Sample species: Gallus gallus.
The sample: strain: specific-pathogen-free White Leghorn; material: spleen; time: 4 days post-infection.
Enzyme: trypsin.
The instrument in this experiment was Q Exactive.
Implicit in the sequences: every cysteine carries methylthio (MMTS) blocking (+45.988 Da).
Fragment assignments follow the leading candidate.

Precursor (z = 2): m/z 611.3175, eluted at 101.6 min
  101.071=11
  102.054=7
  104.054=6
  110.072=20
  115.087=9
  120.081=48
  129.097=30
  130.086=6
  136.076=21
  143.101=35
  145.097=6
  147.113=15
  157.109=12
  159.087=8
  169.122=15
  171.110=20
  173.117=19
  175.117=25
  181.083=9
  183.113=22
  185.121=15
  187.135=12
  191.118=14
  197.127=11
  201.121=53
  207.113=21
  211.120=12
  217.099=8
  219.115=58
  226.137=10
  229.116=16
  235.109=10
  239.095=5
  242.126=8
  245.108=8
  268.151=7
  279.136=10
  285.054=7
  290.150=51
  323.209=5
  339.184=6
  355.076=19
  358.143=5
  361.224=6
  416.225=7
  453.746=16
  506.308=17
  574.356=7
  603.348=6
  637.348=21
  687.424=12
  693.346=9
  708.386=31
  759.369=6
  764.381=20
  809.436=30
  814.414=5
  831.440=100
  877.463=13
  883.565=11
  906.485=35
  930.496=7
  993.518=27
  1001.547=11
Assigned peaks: 102.054: a1, 104.054: imm. M, 120.081: imm. F, 157.109: y1-H2O, 175.117: y1, 201.121: a2, 229.116: b2, 453.746: y8^2+, 506.308: y4, 637.348: y5, 708.386: y6, 809.436: y7, 906.485: y8, 993.518: y9
Best hit: EVSPTAMAIFR, probability 99%
Formula: C54H88N14O16S; Monoisotopic mass: 1220.6223 Da; Bond coverage: 7 of 10; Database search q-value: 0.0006
Looks chimeric with: FAAVPMEVSLR/2 at m/z 610.33, with 219.115: b2, 290.150: b3, 603.348: y5, 831.440: y7, 1001.547: y9